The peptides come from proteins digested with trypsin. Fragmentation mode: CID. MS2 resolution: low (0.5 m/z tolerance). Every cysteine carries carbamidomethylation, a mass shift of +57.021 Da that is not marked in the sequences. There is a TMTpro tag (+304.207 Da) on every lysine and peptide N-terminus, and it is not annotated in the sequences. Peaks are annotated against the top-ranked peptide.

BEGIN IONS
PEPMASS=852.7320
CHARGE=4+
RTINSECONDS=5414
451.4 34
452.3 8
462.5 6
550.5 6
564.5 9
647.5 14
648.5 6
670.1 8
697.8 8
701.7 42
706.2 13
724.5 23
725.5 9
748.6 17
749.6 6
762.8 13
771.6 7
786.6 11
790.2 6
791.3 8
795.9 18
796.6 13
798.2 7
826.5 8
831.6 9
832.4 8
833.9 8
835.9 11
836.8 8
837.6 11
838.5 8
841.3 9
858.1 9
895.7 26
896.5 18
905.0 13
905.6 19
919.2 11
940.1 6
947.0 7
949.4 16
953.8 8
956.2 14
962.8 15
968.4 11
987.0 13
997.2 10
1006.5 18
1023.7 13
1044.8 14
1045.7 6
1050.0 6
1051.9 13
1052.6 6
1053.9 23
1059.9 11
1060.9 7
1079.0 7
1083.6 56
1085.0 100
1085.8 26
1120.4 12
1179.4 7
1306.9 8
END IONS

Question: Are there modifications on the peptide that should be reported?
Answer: No.

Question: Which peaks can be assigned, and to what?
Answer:
451.4: y1
564.5: y2
724.5: y3
837.6: y4
1023.7: y5
1306.9: y8
1050.0: y12(2+)
997.2: y17(3+)
462.5: b3(2+)
835.9: b9(2+)
1051.9: b10(2+)
701.7: b10(3+)
858.1: b14(3+)
905.6: b3-H2O
826.5: b9-H2O(2+)
895.7: a3 or b15(3+)
452.3: y1 M+1
725.5: y3 M+1

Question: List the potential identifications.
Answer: DKAEEETEEKPSVWLCLK
Probability: 99%

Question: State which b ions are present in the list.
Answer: b3, b9, b10 and b14.

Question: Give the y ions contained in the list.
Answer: y1, y2, y3, y4, y5, y8, y12 and y17.